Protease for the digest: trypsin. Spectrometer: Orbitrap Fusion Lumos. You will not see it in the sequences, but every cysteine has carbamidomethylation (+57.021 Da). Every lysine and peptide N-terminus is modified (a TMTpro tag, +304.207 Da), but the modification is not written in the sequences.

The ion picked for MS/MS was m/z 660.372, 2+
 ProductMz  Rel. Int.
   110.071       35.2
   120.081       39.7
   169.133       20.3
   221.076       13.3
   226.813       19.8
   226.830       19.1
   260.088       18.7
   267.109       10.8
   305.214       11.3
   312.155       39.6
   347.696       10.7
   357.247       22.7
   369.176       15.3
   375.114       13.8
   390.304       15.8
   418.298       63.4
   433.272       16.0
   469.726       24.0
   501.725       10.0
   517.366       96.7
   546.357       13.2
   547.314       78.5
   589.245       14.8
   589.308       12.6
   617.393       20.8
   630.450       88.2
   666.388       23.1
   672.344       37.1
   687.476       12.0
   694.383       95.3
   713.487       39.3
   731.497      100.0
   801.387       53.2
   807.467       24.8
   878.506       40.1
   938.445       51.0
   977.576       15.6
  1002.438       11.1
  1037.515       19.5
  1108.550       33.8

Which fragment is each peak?
- y2, 221.076
- y6, 589.245
- b1, 418.298
- b2, 517.366
- b3, 630.450
- b4, 731.497
- y3-H2O, 260.088
- y4-H2O, 375.114
- b4-H2O, 713.487
- a1, 390.304
- internal-PVD, 312.155
- internal-PVDG, 369.176
- cleaved tag, 305.214

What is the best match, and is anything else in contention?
{"LVITPVDGSD": "99%"}